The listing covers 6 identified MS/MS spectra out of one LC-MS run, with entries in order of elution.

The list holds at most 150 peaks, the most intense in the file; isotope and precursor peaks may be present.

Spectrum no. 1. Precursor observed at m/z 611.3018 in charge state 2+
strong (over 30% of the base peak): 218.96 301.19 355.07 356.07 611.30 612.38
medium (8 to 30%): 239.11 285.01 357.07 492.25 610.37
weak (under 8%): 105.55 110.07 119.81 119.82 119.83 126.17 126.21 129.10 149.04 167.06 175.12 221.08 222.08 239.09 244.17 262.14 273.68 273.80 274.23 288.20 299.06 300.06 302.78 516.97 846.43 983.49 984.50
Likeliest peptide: THHNDTDLIR, 90%
PTMs: none
Elemental formula: C50H80N18O18
Matched intensity: 20%
Taxon: Drosophila melanogaster
Order taken from the database: T1-H2, N4-L8
Fragment annotation:
imm(H): 110.07
y_1+: 175.12
b_2+: 239.11
y_2+: 288.20
y_8++: 492.25
parent++: 611.30
y_7+: 846.43
y_8+: 983.49
y_8+ iso1: 984.50

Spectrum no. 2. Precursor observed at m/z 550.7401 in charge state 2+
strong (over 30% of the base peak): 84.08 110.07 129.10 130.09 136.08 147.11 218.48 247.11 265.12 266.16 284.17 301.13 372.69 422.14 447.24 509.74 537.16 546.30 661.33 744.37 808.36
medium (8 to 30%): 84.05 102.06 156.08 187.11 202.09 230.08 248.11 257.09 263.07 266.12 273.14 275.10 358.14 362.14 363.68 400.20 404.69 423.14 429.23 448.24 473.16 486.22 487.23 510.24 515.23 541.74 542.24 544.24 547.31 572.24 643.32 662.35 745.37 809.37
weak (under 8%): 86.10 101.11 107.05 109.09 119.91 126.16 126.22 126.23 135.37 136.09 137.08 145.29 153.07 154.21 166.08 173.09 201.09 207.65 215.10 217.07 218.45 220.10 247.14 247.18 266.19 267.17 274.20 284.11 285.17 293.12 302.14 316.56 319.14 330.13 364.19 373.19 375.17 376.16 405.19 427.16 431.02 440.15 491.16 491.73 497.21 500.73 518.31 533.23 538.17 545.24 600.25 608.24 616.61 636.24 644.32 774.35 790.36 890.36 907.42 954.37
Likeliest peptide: EYM(+15.99)DVYHK, 99%
PTMs: oxidation on M3
Elemental formula: C49H69N11O16S
Matched intensity: 71%
Taxon: Drosophila melanogaster
Order taken from the database: none
Fragment annotation:
imm(E-H2O): 84.05
imm(K-NH3): 84.08
imm(K): 101.11
a_1+: 102.06
imm(H): 110.07
y_1-H2O+: 129.10
y_1-NH3+: 130.09
imm(Y): 136.08
imm(Y) iso1: 137.08
y_1+: 147.11
int(DV-CO): 187.11
int(DV): 215.10
int(M(+15.99)D): 263.07
a_2+: 265.12
a_2+ iso1: 266.12
y_2-H2O+: 266.16
y_2-H2O+ iso1: 267.17
int(YH-CO): 273.14
b_2-H2O+: 275.10
y_2+: 284.17
y_2+ iso1: 285.17
b_2+: 293.12
int(YH): 301.13
int(YH) iso1: 302.14
int(M(+15.99)DV): 362.14
y_6-CH4SO++: 372.69
y_6-CH4SO++ iso1: 373.19
int(VYH): 400.20
y_6++: 404.69
y_6++ iso1: 405.19
b_3-H2O+: 422.14
b_3-H2O+ iso1: 423.14
y_3-H2O+: 429.23
b_3+: 440.15
y_3+: 447.24
y_3+ iso1: 448.24
y_7++: 486.22
int(DVYH): 515.23
b_4-H2O+: 537.16
b_4-H2O+ iso1: 538.17
parent-H2O++: 541.74
parent-NH3++: 542.24
y_4+: 546.30
y_4+ iso1: 547.31
b_5-H2O+: 636.24
y_5-H2O+: 643.32
y_5-H2O+ iso1: 644.32
y_5+: 661.33
y_6-CH4SO+: 744.37
y_6-CH4SO+ iso1: 745.37
y_6-H2O+: 790.36
y_6+: 808.36
y_6+ iso1: 809.37
b_7-CH4SO+: 890.36
b_7+: 954.37

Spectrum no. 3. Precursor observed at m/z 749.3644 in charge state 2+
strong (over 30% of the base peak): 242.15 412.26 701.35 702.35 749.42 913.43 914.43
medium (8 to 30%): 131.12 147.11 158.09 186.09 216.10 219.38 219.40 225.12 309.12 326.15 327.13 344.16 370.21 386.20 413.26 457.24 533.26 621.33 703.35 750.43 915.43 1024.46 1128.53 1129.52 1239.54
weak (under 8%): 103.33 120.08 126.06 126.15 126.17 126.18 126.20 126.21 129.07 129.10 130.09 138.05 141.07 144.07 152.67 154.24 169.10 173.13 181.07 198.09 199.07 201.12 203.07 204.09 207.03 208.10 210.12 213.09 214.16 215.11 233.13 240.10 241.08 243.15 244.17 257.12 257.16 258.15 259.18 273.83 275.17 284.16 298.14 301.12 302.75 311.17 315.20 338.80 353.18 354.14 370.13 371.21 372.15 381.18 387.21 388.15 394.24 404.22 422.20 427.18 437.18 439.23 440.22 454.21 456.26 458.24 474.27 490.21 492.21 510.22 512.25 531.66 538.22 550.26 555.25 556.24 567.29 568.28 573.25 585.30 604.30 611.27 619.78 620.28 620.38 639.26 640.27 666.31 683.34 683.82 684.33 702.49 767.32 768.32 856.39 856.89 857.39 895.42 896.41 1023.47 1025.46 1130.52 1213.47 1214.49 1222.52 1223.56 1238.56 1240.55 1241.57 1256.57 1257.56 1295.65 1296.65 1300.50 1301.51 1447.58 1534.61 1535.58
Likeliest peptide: LQQSQPDPAEEQK, 99%
PTMs: none
Elemental formula: C62H100N18O25
Matched intensity: 62%
Taxon: Drosophila melanogaster
Order taken from the database: L1-Q2, P6-D7
Fragment annotation:
y_1-H2O+: 129.10
y_1-NH3+: 130.09
y_1+: 147.11
int(PA): 169.10
int(QS-H2O): 198.09
int(PD): 213.09
a_2+: 214.16
int(QS): 216.10
b_2-NH3+: 225.12
b_2+: 242.15
b_2+ iso1: 243.15
int(QQ): 257.12
y_2-H2O+: 257.16
y_2-NH3+: 258.15
y_2+: 275.17
int(PAE): 298.14
int(QQS-H2O): 326.15
int(QQS): 344.16
b_3-NH3+: 353.18
b_3+: 370.21
b_3+ iso1: 371.21
int(PDPA): 381.18
y_3-H2O+: 386.20
y_3+: 404.22
int(PAEE): 427.18
b_4-H2O+: 439.23
b_4-NH3+: 440.22
b_4+: 457.24
b_4+ iso1: 458.24
int(PDPAE): 510.22
y_4+: 533.26
b_5-H2O+: 567.29
b_5+: 585.30
y_5+: 604.30
y_11-H2O++: 619.78
y_11-NH3++: 620.28
int(PDPAEE): 639.26
int(PDPAEE) iso1: 640.27
y_6-H2O+: 683.34
y_12-H2O++: 683.82
y_6-NH3+: 684.33
y_6+: 701.35
y_6+ iso1: 702.35
y_6+ iso2: 703.35
y_8-H2O+: 895.42
y_8-NH3+: 896.41
y_8+: 913.43
y_8+ iso1: 914.43
y_8+ iso2: 915.43
y_9-H2O+: 1023.47
y_9-NH3+: 1024.46
y_9-NH3+ iso1: 1025.46
y_10+: 1128.53
y_10+ iso1: 1129.52
y_10+ iso2: 1130.52
b_11+: 1223.56
y_11-H2O+: 1238.56
y_11-NH3+: 1239.54
y_11-NH3+ iso1: 1240.55
y_11+: 1256.57
y_11+ iso1: 1257.56
Likely interfering peptide: NADSFSGGAGSSHGESRDDPPAK, charge 3, m/z 749.33; its peaks: b_2+ 186.09, b_3+ 301.12, y_3+ 315.20, b_4+ 388.15, y_4+ 412.26

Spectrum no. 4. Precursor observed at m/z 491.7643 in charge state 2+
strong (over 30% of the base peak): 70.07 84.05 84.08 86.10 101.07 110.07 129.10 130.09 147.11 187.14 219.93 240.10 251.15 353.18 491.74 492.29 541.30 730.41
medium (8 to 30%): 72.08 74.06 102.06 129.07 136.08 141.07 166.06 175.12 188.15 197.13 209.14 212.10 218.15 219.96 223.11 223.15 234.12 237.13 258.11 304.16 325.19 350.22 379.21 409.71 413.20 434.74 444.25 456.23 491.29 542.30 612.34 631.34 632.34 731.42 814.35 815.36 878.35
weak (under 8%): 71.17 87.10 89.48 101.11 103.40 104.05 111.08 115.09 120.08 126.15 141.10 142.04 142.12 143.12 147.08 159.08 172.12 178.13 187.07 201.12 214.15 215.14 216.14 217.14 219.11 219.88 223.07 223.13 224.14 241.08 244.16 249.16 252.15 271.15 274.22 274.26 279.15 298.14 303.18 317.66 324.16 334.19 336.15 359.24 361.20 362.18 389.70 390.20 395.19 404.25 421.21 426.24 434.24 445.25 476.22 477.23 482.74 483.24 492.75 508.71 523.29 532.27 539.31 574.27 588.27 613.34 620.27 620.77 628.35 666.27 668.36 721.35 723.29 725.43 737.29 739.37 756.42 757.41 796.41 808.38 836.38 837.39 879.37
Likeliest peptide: EQLAPPEAK, 99%
PTMs: none
Elemental formula: C43H71N11O15
Matched intensity: 37%
Taxon: Drosophila melanogaster
Order taken from the database: E1-Q2, P6-E7
Fragment annotation:
imm(P): 70.07
imm(E-H2O): 84.05
imm(K-NH3): 84.08
imm(L/I): 86.10
imm(L/I) iso1: 87.10
imm(Q): 101.07
imm(K): 101.11
a_1+: 102.06
y_1-H2O+: 129.10
y_1-NH3+: 130.09
y_1+: 147.11
y_2-NH3+: 201.12
y_2+: 218.15
b_2-H2O+: 240.10
b_2-NH3+: 241.08
b_2+: 258.11
y_5++: 271.15
int(PEA): 298.14
int(PPE): 324.16
b_3-H2O+: 353.18
int(APPE): 395.19
y_4-H2O+: 426.24
y_4+: 444.25
y_4+ iso1: 445.25
y_5-H2O+: 523.29
y_5+: 541.30
y_5+ iso1: 542.30
y_6+: 612.34
y_6+ iso1: 613.34
y_7+: 725.43
Likely interfering peptide: LHVVVEER, charge 2, m/z 490.78; its peaks: y_1+ 175.12, b_2+ 251.15, y_2+ 304.16, b_3+ 350.22, y_4+ 532.27, y_5+ 631.34, y_6+ 730.41

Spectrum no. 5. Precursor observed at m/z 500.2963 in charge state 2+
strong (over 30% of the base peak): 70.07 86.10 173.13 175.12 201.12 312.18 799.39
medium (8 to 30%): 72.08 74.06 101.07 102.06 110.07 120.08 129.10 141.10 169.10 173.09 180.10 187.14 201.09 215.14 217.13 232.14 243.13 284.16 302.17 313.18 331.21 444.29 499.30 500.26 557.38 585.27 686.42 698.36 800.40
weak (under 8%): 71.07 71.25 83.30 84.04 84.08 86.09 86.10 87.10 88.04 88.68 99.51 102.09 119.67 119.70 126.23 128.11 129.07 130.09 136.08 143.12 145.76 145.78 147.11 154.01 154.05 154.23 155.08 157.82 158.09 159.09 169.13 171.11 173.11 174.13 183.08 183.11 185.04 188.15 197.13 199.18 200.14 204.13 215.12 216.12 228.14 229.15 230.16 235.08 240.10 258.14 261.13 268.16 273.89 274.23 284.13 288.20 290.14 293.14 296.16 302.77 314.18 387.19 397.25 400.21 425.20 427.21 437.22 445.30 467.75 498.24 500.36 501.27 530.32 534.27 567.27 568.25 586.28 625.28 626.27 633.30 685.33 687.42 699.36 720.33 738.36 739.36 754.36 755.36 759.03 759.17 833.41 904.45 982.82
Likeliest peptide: EALEILVGR, 99%
PTMs: none
Elemental formula: C44H78N12O14
Matched intensity: 25%
Taxon: Drosophila melanogaster
Order taken from the database: E1-A2
Fragment annotation:
imm(V): 72.08
imm(E-H2O): 84.04
imm(L/I): 86.10
imm(L/I) iso1: 87.10
a_1+: 102.06
y_1-NH3+: 158.09
a_2+: 173.09
y_1+: 175.12
b_2-H2O+: 183.08
b_2+: 201.09
y_2-NH3+: 215.12
y_2+: 232.14
b_3-H2O+: 296.16
y_3+: 331.21
b_4-H2O+: 425.20
y_4+: 444.29
y_4+ iso1: 445.30
y_5+: 557.38
y_6+: 686.42

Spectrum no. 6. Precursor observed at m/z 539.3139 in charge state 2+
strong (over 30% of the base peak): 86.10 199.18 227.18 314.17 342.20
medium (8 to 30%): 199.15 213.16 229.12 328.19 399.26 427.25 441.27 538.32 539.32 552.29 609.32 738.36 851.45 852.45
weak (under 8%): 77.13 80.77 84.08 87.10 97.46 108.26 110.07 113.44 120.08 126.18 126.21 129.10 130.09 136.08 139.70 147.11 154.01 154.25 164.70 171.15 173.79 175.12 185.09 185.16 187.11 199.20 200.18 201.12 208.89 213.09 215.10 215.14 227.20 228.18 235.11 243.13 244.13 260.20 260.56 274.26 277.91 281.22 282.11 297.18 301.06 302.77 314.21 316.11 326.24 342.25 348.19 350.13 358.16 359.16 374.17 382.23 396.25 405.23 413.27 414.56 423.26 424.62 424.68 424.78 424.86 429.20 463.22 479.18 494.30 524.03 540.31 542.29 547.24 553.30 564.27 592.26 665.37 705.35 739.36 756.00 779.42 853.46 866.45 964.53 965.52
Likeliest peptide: LLLEDAYIK, 99%
PTMs: none
Elemental formula: C51H84N10O15
Matched intensity: 48%
Taxon: Drosophila melanogaster
Order taken from the database: none
Fragment annotation:
imm(K-NH3): 84.08
imm(L/I): 86.10
imm(L/I) iso1: 87.10
y_1-H2O+: 129.10
y_1-NH3+: 130.09
imm(Y): 136.08
y_1+: 147.11
a_2+: 199.18
a_2+ iso1: 200.18
int(LE-CO): 215.14
b_2+: 227.18
b_2+ iso1: 228.18
int(AY): 235.11
int(LE): 243.13
y_2+: 260.20
int(EDA): 316.11
int(AYI): 348.19
int(DAY): 350.13
int(LED): 358.16
y_3+: 423.26
int(LEDA): 429.20
int(DAYI): 463.22
int(EDAY): 479.18
y_4+: 494.30
y_5+: 609.32
y_6+: 738.36
y_6+ iso1: 739.36
y_7+: 851.45
y_7+ iso1: 852.45
y_7+ iso2: 853.46
y_8+: 964.53

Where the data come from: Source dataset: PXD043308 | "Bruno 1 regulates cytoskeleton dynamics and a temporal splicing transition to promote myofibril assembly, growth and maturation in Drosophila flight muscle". organism=Drosophila melanogaster. Experimental condition: material: flight muscle. Digest: trypsin. Instrument: Q Exactive HF, HCD.